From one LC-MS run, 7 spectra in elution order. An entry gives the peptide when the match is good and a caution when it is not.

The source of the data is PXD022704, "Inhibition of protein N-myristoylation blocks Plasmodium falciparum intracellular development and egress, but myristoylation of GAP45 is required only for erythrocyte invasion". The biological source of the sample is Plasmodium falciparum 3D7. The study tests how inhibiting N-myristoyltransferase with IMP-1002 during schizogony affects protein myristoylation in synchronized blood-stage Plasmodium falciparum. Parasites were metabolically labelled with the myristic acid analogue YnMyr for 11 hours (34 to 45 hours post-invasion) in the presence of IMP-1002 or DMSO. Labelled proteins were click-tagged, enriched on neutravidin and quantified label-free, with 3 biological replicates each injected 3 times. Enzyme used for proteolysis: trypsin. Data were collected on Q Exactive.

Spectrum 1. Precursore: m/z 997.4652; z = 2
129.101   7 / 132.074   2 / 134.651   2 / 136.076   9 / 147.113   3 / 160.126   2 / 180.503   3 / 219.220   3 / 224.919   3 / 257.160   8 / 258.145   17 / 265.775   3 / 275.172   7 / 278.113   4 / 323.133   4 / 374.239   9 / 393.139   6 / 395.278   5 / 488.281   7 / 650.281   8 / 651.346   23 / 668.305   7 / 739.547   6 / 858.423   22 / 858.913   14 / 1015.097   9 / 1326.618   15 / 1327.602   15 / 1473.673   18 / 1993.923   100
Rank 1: YNN(deam)KFSSSNNSVYNVQK
Confidence: high
Marked peaks: y1-H2O at 129.101 | imm(Y) at 136.076 | y1 at 147.113 | y2-H2O at 257.160 | y2-NH3 at 258.145 | y2 at 275.172 | b2 at 278.113 | y3 at 374.239 | b3 at 393.139 | y4 at 488.281 | b5-H2O at 650.281 | y5 at 651.346 | b5 at 668.305 | y15++ at 858.913 | y12 at 1326.618 | y13 at 1473.673 | precursor at 1993.923

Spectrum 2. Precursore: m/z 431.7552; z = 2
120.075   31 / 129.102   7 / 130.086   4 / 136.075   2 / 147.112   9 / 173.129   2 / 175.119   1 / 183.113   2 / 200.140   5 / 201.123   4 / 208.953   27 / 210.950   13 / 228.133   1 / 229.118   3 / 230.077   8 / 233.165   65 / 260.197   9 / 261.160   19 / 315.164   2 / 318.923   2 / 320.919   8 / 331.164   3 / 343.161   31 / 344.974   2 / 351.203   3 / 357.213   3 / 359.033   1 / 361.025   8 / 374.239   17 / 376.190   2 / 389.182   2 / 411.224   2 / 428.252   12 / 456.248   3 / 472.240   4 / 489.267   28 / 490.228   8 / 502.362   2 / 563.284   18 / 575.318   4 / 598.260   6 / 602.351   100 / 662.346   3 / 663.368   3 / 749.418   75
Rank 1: IFIN(deam)NIK
Confidence: high
Lower-ranked matches: IFLDNIK (very low)
Marked peaks, taking the likeliest candidate: y1-H2O at 129.102 | y1-NH3 at 130.086 | y1 at 147.112 | int(NI-CO) at 200.140 | int(IN(deam)-CO) at 201.123 | int(NI) at 228.133 | int(IN(deam)) at 229.118 | int(N(deam)N) at 230.077 | a2 at 233.165 | y2 at 260.197 | b2 at 261.160 | int(IN(deam)N) at 343.161 | y3-NH3 at 357.213 | b3 at 374.239 | int(IN(deam)NI) at 456.248 | b4-NH3 at 472.240 | b4 at 489.267 | int(FIN(deam)N) at 490.228 | y5 at 602.351 | y6 at 749.418

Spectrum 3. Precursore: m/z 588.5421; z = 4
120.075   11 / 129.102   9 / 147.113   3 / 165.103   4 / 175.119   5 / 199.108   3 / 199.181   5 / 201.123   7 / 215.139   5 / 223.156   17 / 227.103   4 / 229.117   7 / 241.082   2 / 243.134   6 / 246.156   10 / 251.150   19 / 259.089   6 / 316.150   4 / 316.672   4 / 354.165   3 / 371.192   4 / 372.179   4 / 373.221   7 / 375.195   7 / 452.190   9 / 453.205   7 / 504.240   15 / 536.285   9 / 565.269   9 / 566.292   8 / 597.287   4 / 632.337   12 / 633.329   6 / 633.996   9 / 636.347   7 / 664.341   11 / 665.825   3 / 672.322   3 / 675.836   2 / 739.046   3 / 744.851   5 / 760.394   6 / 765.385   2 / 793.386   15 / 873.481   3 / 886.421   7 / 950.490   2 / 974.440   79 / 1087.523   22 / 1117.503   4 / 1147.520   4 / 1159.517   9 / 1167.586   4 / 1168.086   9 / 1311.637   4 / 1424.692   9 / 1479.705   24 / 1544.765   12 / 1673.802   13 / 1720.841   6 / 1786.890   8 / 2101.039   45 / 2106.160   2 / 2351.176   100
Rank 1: GQHEIVEVEEILPEDDKNEK selected as M+1
Confidence: high
Marked peaks: y1-H2O at 129.102 | y1 at 147.113 | int(EEI-H2O) at 354.165 | int(EEI) at 372.179 | b4 at 452.190 | b5 at 565.269 | y5 at 633.329 | a6 at 636.347 | b6 at 664.341 | a7 at 765.385 | b7 at 793.386 | y8 at 974.440 | y9 at 1087.523 | y11-H2O at 1311.637

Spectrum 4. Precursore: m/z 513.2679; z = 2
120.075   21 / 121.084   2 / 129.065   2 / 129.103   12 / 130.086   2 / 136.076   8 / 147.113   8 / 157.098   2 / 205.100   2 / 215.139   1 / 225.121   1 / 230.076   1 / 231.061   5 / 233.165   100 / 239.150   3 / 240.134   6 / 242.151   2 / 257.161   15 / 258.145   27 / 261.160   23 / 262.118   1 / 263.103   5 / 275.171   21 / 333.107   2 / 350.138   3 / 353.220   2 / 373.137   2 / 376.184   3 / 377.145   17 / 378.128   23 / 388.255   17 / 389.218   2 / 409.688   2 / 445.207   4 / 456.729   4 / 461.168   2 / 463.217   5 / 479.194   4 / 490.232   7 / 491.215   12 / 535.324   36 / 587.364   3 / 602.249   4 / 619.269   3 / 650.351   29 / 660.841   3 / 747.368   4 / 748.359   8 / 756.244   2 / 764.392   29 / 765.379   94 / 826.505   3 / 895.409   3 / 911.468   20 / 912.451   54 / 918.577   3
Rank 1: IFN(deam)DFLQK
Confidence: very high
Marked peaks: y1-H2O at 129.103 | y1-NH3 at 130.086 | y1 at 147.113 | int(N(deam)D) at 231.061 | a2 at 233.165 | int(LQ) at 242.151 | y2-H2O at 257.161 | y2-NH3 at 258.145 | b2 at 261.160 | int(FN(deam)) at 263.103 | y2 at 275.171 | b3 at 376.184 | int(FN(deam)D) at 378.128 | y3 at 388.255 | int(FLQ) at 389.218 | y7++ at 456.729 | a4 at 463.217 | b4 at 491.215 | y4 at 535.324 | y5 at 650.351 | y6-H2O at 747.368 | y6-NH3 at 748.359 | y6 at 765.379 | y7 at 912.451

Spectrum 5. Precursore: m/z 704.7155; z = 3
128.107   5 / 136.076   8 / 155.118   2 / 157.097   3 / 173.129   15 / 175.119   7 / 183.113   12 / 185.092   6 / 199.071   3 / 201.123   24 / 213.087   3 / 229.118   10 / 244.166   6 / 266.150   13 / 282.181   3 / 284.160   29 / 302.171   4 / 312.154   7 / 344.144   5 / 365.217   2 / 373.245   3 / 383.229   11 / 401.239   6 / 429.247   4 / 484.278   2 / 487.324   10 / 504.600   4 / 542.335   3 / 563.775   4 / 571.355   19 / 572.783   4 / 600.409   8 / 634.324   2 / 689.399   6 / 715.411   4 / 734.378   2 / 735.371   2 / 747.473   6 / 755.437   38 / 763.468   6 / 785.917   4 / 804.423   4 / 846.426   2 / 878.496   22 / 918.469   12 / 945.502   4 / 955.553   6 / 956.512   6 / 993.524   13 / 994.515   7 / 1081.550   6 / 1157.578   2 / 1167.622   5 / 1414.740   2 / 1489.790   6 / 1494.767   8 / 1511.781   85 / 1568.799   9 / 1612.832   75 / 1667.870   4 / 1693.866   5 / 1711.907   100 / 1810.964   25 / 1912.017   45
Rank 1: no peptide assigned

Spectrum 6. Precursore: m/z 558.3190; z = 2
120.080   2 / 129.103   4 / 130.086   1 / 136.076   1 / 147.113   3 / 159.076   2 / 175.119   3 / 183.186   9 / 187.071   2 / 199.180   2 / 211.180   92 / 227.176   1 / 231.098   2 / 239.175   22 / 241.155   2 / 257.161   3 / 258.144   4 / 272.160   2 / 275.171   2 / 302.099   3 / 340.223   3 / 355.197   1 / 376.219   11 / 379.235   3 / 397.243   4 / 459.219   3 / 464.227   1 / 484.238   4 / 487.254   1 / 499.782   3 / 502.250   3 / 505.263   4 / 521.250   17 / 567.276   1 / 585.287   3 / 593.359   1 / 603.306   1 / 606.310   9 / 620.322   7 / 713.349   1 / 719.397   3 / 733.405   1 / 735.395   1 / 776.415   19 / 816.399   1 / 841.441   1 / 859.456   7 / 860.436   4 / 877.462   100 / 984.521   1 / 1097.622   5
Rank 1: (+26)-VITGLTETQK
Confidence: moderate
Marked peaks: y1-H2O at 129.103 | y1-NH3 at 130.086 | y1 at 147.113 | int(TG) at 159.076 | a2 at 211.180 | int(TE) at 231.098 | b2 at 239.175 | y2-H2O at 257.161 | y2-NH3 at 258.144 | int(ITG) at 272.160 | y2 at 275.171 | b3 at 340.223 | y3 at 376.219 | b4-H2O at 379.235 | b4 at 397.243 | y4-H2O at 487.254 | y4 at 505.263 | y5 at 606.310 | y6 at 719.397 | y7 at 776.415 | y8-H2O at 859.456 | y8-NH3 at 860.436 | y8 at 877.462

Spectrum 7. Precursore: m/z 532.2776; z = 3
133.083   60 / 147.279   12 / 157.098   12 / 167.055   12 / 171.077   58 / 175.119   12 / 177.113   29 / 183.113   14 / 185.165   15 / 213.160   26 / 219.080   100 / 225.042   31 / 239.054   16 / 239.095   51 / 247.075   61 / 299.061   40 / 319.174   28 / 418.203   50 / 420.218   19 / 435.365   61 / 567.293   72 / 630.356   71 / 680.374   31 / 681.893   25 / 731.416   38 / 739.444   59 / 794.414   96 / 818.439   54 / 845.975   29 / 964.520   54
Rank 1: DMLTTTISTVLNER selected as M+1
Confidence: high
Marked peaks: y1 at 175.119 | a2 at 219.080 | b2 at 247.075 | y3 at 418.203 | y5 at 630.356 | y6 at 731.416 | y7 at 818.439